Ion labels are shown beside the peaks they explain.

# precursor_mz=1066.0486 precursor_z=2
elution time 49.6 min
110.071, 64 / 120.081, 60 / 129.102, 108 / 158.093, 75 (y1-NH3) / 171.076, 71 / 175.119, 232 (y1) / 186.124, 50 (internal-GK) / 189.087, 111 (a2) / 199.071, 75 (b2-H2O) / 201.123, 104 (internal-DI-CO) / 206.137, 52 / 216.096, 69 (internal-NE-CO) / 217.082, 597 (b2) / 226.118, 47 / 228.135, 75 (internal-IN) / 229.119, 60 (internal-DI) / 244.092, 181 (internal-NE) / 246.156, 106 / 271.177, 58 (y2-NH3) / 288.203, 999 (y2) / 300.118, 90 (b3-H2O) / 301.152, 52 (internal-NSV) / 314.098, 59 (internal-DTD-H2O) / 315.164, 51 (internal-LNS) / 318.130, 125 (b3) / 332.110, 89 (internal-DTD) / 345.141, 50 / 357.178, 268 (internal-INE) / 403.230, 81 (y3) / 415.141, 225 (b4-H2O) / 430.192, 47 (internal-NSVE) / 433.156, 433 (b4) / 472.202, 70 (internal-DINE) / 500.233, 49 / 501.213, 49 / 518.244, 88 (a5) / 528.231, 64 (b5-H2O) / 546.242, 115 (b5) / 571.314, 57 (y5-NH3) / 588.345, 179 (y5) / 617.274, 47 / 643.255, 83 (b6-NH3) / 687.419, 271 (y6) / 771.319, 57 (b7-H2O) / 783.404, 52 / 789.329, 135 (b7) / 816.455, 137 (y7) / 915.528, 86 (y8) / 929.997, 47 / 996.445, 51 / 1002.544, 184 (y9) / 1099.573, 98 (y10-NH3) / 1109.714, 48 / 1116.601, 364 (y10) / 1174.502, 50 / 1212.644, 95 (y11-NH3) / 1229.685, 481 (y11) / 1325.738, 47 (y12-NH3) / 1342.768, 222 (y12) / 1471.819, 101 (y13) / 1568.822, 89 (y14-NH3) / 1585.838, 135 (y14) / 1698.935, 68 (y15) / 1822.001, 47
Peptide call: TDTDINEILNSVEVGKDLR, very strong, 99%
PTMs: none
Formula: C89H151N25O35
Monoisotopic mass: 2130.0804 Da
Intensity explained: 88%

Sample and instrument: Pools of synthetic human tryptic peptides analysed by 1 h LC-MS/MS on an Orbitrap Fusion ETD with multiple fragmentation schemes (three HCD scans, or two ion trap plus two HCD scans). Sample details: run type: standard. Note that fragmentation was by HCD. These are synthetic peptides, not a digest.